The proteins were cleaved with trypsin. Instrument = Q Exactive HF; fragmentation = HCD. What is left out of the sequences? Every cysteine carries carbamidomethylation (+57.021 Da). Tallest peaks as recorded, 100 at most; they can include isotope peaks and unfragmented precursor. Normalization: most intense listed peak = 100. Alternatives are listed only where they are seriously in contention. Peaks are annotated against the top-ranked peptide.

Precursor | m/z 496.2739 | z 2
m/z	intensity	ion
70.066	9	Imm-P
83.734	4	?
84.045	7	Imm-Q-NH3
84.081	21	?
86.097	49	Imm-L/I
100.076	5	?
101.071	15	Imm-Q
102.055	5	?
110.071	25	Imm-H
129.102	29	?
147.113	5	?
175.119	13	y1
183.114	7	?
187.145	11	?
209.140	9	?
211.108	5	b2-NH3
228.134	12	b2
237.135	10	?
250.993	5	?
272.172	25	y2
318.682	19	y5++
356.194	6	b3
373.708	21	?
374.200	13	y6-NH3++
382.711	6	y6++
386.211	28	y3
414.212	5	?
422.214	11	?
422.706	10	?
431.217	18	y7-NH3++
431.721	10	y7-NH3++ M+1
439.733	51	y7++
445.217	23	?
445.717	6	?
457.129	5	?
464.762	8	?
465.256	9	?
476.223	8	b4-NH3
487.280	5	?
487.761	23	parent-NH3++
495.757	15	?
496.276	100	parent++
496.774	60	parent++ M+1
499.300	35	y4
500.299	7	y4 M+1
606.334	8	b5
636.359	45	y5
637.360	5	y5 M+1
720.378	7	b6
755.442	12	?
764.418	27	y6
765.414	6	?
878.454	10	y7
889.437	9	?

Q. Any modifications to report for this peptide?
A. No, there is none to report.

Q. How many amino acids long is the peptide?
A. It has 8 residues.

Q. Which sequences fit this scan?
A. INQHLNPR
Conf.: almost certain

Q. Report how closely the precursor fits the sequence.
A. Error -2.7 ppm vs. calculated m/z 496.2752.

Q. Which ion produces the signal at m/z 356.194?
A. Ion: b3. m/z: 356.194. Corresponds to the first 3 residues (INQ), charge 1+.